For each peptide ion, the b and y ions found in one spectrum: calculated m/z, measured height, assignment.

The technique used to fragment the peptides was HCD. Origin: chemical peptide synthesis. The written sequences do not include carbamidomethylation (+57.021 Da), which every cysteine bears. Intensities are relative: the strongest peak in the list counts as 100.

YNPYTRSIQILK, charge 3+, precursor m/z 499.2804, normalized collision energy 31
147.113	12	y1
260.197	10	y2
278.114	15	b2
373.281	3	y3
479.806	4	y8++
501.340	2	y4
561.338	8	y9++
609.864	100	y10++
666.885	10	y11++
958.604	1	y8

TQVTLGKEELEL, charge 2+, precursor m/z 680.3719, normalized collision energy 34
132.102	14	y1
230.114	100	b2
261.145	2	y2
329.182	14	b3
430.230	6	b4
543.314	2	b5
632.314	2	y5
760.409	3	y6
817.430	11	y7
857.473	4	b8
930.514	6	y8
986.515	9	b9
1031.562	11	y9
1099.599	5	b10
1130.630	9	y10
1228.642	2	b11

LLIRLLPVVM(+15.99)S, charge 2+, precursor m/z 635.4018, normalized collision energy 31
106.050	1	y1
227.175	7	b2
253.085	99	y2
352.154	40	y3
361.768	7	b6++
410.294	37	b7++
451.222	1	y4
459.829	12	b8++
496.361	7	b4
509.363	10	b9++
548.275	53	y5
582.880	4	b10++
609.445	11	b5
661.359	2	y6
722.529	100	b6
819.581	3	b7
918.650	99	b8
930.544	1	y8
1017.718	97	b9
1043.628	4	y9

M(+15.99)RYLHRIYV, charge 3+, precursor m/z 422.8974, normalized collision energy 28
118.086	33	y1
281.150	19	y2
304.144	8	b2
344.200	30	y5++
437.229	100	b6++
467.207	31	b3
493.771	47	b7++
550.335	47	y4
560.325	5	y8++
575.303	51	b8++
580.291	23	b4
687.394	59	y5
800.478	3	y6

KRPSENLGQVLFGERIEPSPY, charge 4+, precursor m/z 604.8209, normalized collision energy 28
182.081	7	y1
279.134	100	y2
285.203	1	b2
366.166	2	y3
413.233	4	b7++
441.743	3	b8++
463.219	3	y4
505.773	22	b9++
555.307	40	b10++
571.313	3	b15+++
609.008	2	b16+++
611.849	28	b11++
652.022	26	b17+++
684.373	5	b18+++
685.383	12	b12++
712.374	3	b6
713.383	25	b19+++
713.894	2	b13++
825.458	2	b7
856.466	2	b15++
882.479	2	b8
913.008	3	b16++
977.529	16	b17++
1010.538	3	b9
1047.510	1	y9
1109.606	2	b10

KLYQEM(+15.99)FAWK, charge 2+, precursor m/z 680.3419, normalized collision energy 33
147.113	71	y1
242.186	32	b2
333.192	100	y2
404.229	41	y3
405.197	18	b6++
405.250	18	b3
533.308	6	b4
551.298	32	y4
559.752	3	y8++
662.351	15	b5
698.333	18	y5
809.386	24	b6
827.376	26	y6
955.434	21	y7
956.455	24	b7
1027.492	32	b8
1118.498	53	y8
1213.571	6	b9
1231.582	21	y9

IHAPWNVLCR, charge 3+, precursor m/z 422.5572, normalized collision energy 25
175.119	6	y1
224.620	5	y3++
251.150	8	b2
274.155	3	y4++
303.163	16	b5++
322.187	18	b3
335.150	60	y2
360.185	11	b6++
409.719	2	b7++
448.234	100	y3
547.302	31	y4
605.319	9	b5
661.345	11	y5
719.362	28	b6
818.431	4	b7

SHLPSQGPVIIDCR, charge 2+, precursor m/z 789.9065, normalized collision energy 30
175.119	2	y1
225.098	91	b2
335.150	32	y2
338.182	100	b3
450.177	5	y3
563.261	5	y4
621.319	12	y11++
650.326	3	b6
676.345	2	y5
677.861	14	y12++
707.347	3	b7
746.390	3	y13++
872.466	7	y7
929.487	15	y8
1016.552	2	b10
1057.546	4	y9
1144.578	7	y10
1241.631	98	y11
1244.663	4	b12
1354.715	11	y12